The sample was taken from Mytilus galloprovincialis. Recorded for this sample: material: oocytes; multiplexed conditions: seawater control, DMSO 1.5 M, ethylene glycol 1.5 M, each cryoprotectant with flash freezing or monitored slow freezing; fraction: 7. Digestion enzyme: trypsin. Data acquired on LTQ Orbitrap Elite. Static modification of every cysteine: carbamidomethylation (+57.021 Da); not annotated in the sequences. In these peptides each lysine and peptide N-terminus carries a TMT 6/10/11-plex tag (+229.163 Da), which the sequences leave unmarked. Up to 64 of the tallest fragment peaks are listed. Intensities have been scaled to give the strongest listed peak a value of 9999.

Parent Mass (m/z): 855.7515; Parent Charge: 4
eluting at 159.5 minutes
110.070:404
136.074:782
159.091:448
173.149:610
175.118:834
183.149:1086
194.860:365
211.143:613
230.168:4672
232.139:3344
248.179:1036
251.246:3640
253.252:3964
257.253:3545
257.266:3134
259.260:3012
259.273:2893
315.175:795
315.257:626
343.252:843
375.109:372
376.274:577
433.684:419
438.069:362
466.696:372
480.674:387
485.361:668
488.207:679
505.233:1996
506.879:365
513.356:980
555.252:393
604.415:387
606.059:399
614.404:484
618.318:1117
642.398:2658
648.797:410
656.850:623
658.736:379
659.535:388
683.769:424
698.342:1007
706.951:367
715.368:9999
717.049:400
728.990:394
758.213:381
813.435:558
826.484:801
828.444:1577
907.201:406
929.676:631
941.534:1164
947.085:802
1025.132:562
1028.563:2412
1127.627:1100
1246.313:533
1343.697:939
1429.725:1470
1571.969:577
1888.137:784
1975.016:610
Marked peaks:
y1 +R: 175.118
y2 +G: 232.139
y5 +TGD: 505.233
y6 +I: 618.318
y7 +P: 715.368
y8 +I: 828.444
y9 +I: 941.534
y10 +S: 1028.563
y11 +V: 1127.627
y13 +SE: 1343.697
b1 +L: 343.252
b3 +GI: 513.356
b4 +E: 642.398
b11++: 947.085
y5-NH3: 488.207
y7-NH3: 698.342
a1: 315.257
a3: 485.361
a4: 614.404
IP-CO internal: 183.149
IP internal: 211.143
cleaved tag: 230.168
Rank 1: LGIEPPKKDLNALSEVSIIPITGDGR, probability 0.99
Modified residues: only the fixed ones
Formula: C145[13C]12H266N35[15N]3O45
Monoisotopic mass: 3419.0008 Da
Error: -7.0 ppm
Neutral mass: 3418.977 Da